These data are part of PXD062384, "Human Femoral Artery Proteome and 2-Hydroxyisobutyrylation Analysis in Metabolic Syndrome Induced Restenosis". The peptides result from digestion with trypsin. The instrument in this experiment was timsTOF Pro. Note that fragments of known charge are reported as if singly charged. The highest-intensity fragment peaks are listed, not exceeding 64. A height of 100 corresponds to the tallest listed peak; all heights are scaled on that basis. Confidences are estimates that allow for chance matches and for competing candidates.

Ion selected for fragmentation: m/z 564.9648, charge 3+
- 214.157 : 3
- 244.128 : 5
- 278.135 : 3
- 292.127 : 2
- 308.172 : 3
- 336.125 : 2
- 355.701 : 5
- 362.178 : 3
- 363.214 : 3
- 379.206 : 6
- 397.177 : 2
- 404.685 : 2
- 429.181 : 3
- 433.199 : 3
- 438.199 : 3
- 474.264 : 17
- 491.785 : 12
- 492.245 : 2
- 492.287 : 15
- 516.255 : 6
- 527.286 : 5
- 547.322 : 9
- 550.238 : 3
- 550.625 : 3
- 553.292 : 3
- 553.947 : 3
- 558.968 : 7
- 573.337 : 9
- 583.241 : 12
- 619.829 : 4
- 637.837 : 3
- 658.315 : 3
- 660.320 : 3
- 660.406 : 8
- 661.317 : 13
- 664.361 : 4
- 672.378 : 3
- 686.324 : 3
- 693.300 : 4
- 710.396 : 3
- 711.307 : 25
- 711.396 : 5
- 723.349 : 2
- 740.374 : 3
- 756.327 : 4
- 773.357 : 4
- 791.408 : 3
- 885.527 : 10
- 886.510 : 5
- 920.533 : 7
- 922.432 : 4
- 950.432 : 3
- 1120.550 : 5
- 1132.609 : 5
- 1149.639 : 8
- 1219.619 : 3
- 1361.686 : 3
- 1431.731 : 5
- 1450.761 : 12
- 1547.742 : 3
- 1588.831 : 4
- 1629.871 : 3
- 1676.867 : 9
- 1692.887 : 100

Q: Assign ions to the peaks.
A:
474.264,y5
573.337,y6 +V
710.396,y7 +H
355.701,y7++
920.533,y9 +PL
1149.639,y11 +QT
244.128,b2 +DK
773.357,b6
492.245,b8++ +PL
1120.550,b9 +H
1219.619,b10 +V
1361.686,b12 +AA
1132.609,y11-NH3
1431.731,y13-H2O
756.327,b6-NH3
558.968,prec-H2O+++
1692.887,prec
308.172,int HVA
379.206,int HVAA

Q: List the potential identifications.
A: DKNWQTPLHVAAANK
Confidence in the match: 99%

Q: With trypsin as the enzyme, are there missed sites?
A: 1, after K2.

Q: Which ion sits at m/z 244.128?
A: m/z 244.128 is identified as b2, representing the first 2 residues (DK), charge 1+.

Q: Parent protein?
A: Serine/threonine-protein phosphatase 6 regulatory ankyrin repeat subunit B (ANKRD44, Q8N8A2), residues 104 to 118.

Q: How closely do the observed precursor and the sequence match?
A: A theoretical m/z of 564.9654 puts the error at -1.1 ppm.